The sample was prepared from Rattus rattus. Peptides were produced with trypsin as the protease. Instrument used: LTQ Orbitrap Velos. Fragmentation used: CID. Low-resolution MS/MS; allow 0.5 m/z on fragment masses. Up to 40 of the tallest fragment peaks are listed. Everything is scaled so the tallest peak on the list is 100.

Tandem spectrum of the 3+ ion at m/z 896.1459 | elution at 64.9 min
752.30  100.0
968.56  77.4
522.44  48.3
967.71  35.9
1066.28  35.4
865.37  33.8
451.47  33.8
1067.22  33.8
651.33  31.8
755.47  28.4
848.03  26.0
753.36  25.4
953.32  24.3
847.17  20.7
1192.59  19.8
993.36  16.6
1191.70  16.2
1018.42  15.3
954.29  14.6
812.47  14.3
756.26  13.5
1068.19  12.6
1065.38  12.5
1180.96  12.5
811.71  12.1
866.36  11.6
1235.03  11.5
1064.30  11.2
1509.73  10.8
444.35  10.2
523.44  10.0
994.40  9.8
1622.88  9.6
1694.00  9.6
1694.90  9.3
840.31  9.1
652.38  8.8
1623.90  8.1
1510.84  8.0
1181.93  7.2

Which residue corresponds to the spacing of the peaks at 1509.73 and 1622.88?
Here the gap is 113.15, a match for leucine or isoleucine (L/I) with its residue mass of 113.08.

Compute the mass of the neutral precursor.
The expression (m/z − 1.00728) × 3 evaluates to 2685.416 Da.

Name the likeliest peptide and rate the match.
[+42.0106]-M[+15.9949]ELAHSLLLNEEALAQITEAK[+304.2054] (prob. 0.95)

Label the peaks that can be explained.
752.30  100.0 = y4
968.56  77.4 = ?
522.44  48.3 = y2
967.71  35.9 = b17++
1066.28  35.4 = b9
865.37  33.8 = y5
451.47  33.8 = y1
1067.22  33.8 = ?
651.33  31.8 = y3
755.47  28.4 = b13++
848.03  26.0 = ?
753.36  25.4 = y4 iso1
953.32  24.3 = b8
847.17  20.7 = b15++
1192.59  19.8 = ?
993.36  16.6 = y6
1191.70  16.2 = ?
1018.42  15.3 = b18++
954.29  14.6 = b8 iso1
812.47  14.3 = ?
756.26  13.5 = ?
1068.19  12.6 = ?
1065.38  12.5 = ?
1180.96  12.5 = ?
811.71  12.1 = b14++
866.36  11.6 = y5 iso1
1235.03  11.5 = ?
1064.30  11.2 = y7
1509.73  10.8 = b13
444.35  10.2 = ?
523.44  10.0 = y2 iso1
994.40  9.8 = y6 iso1
1622.88  9.6 = b14
1694.00  9.6 = ?
1694.90  9.3 = ?
840.31  9.1 = b7
652.38  8.8 = y3 iso1
1623.90  8.1 = b14 iso1
1510.84  8.0 = b13 iso1
1181.93  7.2 = ?

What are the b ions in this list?
b7, b8, b9, b13, b14, b15, b17 and b18.

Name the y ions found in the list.
y1, y2, y3, y4, y5, y6 and y7.

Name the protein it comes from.
HEAT repeat containing 5B (Heatr5b, A0ABK0LGW6, Rattus norvegicus), residues 9 to 29 (not unique: other genes encoding it, 1).

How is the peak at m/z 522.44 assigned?
The signal at m/z 522.44 corresponds to y2, namely the last 2 residues (AK), charge 1+.